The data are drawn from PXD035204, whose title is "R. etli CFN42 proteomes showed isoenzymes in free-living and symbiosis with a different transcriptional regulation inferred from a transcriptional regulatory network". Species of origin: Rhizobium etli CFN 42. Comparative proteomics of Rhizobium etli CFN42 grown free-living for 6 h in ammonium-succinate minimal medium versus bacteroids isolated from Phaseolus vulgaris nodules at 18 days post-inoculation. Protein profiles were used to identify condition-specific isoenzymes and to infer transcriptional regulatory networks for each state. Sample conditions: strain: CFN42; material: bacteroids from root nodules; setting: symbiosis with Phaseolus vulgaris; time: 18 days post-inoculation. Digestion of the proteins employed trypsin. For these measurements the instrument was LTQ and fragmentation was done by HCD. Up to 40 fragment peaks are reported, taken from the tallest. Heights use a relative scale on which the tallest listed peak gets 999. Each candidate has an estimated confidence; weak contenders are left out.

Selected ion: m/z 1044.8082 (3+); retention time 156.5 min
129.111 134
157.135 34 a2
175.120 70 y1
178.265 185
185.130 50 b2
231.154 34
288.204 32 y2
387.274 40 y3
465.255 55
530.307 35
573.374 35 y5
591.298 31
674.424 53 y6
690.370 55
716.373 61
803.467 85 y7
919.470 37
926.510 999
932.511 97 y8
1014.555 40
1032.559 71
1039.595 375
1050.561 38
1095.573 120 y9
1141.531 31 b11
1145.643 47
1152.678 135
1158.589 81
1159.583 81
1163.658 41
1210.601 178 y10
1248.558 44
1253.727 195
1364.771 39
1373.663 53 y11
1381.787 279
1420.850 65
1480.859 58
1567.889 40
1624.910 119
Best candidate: LAAGFDVNHSETSSNDNYDYEETSVVLR
Chance of being right: 0.90
PTMs: none
Molecular formula: C133H198N36O52
Monoisotopic mass: 3131.3956 Da
Explained intensity: 21%
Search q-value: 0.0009
Protein's organism: Rhizobium etli